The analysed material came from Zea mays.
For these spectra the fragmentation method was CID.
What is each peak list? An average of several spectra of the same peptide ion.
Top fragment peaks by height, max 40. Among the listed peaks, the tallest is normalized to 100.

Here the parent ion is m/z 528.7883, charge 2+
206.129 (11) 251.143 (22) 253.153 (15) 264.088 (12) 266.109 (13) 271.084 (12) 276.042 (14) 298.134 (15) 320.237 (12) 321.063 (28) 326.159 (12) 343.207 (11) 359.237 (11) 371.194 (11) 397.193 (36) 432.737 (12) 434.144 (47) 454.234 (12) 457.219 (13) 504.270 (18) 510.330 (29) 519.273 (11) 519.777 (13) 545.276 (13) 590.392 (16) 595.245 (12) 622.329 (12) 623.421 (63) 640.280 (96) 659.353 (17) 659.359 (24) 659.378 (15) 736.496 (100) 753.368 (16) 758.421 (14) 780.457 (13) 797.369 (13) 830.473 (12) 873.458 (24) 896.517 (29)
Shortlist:
  C(+57.02)C(+57.02)ILLHLK: 99%
Share of listed intensity explained: 37% | Residues whose order the peaks leave open: L5-H6, L7-K8
Matched peaks:
y4 510.33
y5 +L 623.42
y6 +I 736.50
y7 +C(+57.02) 896.52
b2 +C(+57.02)C(+57.02) 321.06
b3 +I 434.14
b6 +LLH 797.37
precursor-H2O 2+ 519.78